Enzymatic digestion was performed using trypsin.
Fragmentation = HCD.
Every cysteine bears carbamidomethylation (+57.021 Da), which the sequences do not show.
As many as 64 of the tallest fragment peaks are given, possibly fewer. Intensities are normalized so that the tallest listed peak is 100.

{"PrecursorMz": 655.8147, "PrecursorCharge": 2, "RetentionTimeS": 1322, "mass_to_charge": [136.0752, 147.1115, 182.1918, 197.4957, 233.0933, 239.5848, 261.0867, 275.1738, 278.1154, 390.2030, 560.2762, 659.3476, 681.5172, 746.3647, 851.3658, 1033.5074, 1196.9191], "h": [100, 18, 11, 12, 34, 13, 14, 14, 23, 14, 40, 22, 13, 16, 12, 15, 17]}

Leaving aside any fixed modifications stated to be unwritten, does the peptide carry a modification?
No reportable modification.

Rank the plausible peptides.
- YNSSINLEDQK	99%

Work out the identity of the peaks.
Y immonium 136.0752
y1+ 147.1115
b2-NH3+ 261.0867
y2+ 275.1738
b2+ 278.1154
y3+ 390.2030
y6+ 746.3647
y9+ 1033.5074